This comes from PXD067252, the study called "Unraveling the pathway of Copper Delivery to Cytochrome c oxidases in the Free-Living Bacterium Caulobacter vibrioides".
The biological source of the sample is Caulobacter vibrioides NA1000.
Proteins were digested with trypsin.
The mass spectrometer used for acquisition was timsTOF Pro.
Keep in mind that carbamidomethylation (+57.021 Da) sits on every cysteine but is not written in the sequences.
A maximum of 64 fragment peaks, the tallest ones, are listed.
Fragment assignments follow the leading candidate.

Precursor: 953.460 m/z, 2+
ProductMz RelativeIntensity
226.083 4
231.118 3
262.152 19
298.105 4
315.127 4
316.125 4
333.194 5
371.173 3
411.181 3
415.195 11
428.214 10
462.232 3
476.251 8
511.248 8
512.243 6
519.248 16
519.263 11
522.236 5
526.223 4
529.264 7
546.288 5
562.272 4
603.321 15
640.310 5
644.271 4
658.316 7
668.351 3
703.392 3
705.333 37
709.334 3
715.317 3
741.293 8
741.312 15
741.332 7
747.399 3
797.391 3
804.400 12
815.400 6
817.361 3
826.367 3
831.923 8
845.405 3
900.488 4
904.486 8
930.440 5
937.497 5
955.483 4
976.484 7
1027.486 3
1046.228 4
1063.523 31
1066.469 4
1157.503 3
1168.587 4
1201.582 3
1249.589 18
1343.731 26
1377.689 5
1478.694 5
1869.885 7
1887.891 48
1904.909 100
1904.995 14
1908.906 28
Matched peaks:
mz,ion
262.152,y2
333.194,y3
462.232,y4
519.248,y5
705.333,y6
804.400,y7
976.484,y9
1063.523,y10
1249.589,y11
1478.694,y13
831.923,y15++
315.127,b3
428.214,b4
529.264,b5
930.440,b8
1201.582,b11
226.083,b2-H2O
298.105,b3-NH3
411.181,b4-NH3
511.248,b5-H2O
512.243,b5-NH3
826.367,b7-NH3
First choice: QDALTQWSTAVWGEASR, near certain
PTMs: none | Molecular formula: C83H124N24O28 | Monoisotopic mass: 1904.9017 Da | Bonds covered: 13 of 16 | Source protein: TonB-dependent receptor (CCNA_01203, A0A0H3C6R8) | Measured neutral mass: 1904.905 Da